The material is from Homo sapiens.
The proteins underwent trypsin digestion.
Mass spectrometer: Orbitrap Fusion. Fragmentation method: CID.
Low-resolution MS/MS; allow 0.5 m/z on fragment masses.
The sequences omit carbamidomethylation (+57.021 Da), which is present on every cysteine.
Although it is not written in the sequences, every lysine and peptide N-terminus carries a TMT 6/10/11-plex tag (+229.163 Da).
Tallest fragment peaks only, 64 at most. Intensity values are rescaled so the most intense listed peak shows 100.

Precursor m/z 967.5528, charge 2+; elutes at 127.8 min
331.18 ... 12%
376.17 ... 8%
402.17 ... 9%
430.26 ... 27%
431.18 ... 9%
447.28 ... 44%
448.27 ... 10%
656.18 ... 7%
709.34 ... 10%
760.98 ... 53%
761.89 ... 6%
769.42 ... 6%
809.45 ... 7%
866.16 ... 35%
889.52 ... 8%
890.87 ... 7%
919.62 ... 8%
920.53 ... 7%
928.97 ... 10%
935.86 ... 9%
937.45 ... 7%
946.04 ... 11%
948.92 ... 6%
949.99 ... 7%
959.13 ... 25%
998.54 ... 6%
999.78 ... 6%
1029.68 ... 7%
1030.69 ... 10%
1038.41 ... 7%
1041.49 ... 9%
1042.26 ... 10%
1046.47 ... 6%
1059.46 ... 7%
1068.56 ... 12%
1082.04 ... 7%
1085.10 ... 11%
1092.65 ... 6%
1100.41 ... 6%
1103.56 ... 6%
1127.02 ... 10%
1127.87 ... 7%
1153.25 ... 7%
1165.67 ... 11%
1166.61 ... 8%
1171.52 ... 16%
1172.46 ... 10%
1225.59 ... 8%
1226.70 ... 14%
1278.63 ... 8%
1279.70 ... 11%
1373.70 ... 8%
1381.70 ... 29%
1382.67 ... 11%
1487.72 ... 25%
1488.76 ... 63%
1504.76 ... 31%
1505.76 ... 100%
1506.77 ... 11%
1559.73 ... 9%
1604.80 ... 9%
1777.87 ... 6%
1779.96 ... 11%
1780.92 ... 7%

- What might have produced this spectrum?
  1) TVPELTQQVFDAK (confidence 99%)

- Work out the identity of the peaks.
  b1 331.18, y1 376.17, a2 402.17, b2 430.26, b2 iso1 431.18, y2 447.28, y2 iso1 448.27, y4 709.34, b5 769.42, b7 998.54, y7-18 1046.47, y8 1165.67, y8 iso1 1166.61, b9 1225.59, y9 1278.63, b11 1487.72, y11 1504.76

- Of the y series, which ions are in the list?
  y1, y2, y4, y8, y9 and y11.

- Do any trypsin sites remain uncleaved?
  Zero.

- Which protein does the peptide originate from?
  Tubulin beta chain (TUBB, P07437), residues 285 to 297.